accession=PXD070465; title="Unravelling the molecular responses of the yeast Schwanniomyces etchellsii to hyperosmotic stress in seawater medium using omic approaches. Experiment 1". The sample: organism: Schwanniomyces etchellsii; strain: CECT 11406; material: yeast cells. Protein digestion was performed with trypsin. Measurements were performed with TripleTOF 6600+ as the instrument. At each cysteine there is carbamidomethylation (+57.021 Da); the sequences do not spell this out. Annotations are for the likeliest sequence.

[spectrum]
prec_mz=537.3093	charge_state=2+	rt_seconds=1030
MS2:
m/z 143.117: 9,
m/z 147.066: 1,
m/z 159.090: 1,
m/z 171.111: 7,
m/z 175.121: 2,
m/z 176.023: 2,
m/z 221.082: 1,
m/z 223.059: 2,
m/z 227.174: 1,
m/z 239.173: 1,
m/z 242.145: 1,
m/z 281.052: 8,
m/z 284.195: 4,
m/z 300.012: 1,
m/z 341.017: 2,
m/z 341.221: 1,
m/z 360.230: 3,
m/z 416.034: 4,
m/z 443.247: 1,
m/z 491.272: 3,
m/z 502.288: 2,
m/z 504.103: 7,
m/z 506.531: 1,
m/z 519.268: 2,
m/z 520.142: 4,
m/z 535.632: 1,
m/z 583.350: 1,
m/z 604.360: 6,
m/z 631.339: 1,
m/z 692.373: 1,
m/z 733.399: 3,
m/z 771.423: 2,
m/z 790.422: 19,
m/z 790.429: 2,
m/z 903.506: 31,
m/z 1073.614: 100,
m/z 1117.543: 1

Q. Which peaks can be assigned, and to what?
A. y1 (175.121), y3 (360.230), y4 (491.272), y5 (604.360), y6 (733.399), y7 (790.422), y8 (903.506), b2 (171.111), b3 (284.195), b4 (341.221), b6 (583.350), y8-18^2+ (443.247), a2 (143.117), parent (1073.614)

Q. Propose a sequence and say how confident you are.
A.
1. AVLGELMGKR (99%)